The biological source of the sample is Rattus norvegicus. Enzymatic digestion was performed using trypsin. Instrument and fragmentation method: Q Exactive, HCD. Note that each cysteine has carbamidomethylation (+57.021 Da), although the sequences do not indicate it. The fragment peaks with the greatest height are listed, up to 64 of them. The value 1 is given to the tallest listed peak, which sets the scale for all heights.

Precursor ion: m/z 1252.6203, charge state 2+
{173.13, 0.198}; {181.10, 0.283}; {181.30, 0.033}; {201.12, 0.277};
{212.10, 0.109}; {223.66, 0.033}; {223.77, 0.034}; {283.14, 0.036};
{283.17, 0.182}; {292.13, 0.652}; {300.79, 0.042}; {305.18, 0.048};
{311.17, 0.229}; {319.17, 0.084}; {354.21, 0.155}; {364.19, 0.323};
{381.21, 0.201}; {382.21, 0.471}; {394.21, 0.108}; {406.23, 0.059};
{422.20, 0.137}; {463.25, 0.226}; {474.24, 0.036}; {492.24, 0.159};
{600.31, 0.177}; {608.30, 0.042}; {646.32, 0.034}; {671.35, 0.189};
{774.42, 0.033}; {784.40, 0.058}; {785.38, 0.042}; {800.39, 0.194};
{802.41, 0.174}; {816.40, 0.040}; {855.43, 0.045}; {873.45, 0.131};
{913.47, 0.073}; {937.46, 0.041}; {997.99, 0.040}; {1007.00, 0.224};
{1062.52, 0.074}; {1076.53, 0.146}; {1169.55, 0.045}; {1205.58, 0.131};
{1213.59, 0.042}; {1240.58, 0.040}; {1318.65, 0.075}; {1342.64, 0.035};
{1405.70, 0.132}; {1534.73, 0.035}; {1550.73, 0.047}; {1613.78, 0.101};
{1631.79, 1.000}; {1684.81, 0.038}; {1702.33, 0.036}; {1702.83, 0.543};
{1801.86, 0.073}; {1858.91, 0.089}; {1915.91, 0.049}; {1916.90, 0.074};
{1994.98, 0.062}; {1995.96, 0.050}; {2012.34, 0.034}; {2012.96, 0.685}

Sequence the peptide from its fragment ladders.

At charge 2+, a precursor m/z of 1252.6203 gives a neutral mass of 2503.226 Da.

Beginning at water plus a proton (19.018), read the y ions from the C-terminus:
y 305.18: +286.16 = residues not identified by this step
y 406.23: +101.05 = T
y 463.25: +57.02 = G
y 600.31: +137.06 = H
y 671.35: +71.04 = A
y 800.39: +129.04 = E
y 913.47: +113.08 = L/I
y 1076.53: +163.06 = Y
y 1205.58: +129.05 = E
y 1318.65: +113.07 = L/I
y 1405.70: +87.05 = S
y 1534.73: +129.03 = E
y 1631.79: +97.06 = P
y 1702.83: +71.04 = A
y 1858.91: +156.08 = maybe G + V; order not shown
Beyond the last y ion, up to the whole peptide (MH+): 645.32 = residues not identified by this step

b ions in order from the N-terminus, measured from a proton (1.007):
b2 201.12: +200.11 = maybe L/I + S, or T + V; order not shown
b3 364.19: +163.07 = Y
b4 492.24: +128.05 = Q
b6 646.32: +154.08 = maybe G + P; order not shown
b 802.41: +156.09 = maybe R, or G + V; order not shown
b 873.45: +71.04 = A

That gives [200.11]YQ[154.08][156.09]APESLEYLEAHGT[286.16]; these steps do not settle the rest. Each L may be isoleucine.

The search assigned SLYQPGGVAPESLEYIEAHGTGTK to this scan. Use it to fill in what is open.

200.11 Da is SL, whose residues add up to 200.116.
154.08 Da is PG, whose residues add up to 154.074.
156.09 Da is GV, whose residues add up to 156.090.
286.16 Da is GTK, whose residues add up to 286.164.
Whole peptide: calculated 2503.223 Da, measured 2503.226.

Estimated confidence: 99%
Peak identities: 173.13 [a2], 201.12 [b2], 212.10 [internal PGG], 283.14 [internal QPG], 292.13 [internal YQ], 305.18 [y3], 311.17 [internal PGGV], 364.19 [b3], 382.21 [internal PGGVA], 406.23 [y4], 463.25 [y5], 474.24 [b4-H2O], 492.24 [b4], 600.31 [y6], 646.32 [b6], 671.35 [y7], 774.42 [a8], 784.40 [b8-H2O], 785.38 [b8-NH3], 800.39 [y8], 802.41 [b8], 816.40 [y15 2+], 855.43 [b9-H2O], 873.45 [b9], 913.47 [y9], 997.99 [y20-H2O 2+], 1007.00 [y20 2+], 1062.52 [y21-NH3 2+], 1076.53 [y10], 1169.55 [b12-NH3], 1205.58 [y11], 1318.65 [y12], 1405.70 [y13], 1534.73 [y14], 1613.78 [y15-H2O], 1631.79 [y15], 1684.81 [y16-H2O], 1702.83 [y16], 1858.91 [y18], 1915.91 [y19], 1994.98 [y20-H2O], 1995.96 [y20-NH3], 2012.96 [y20]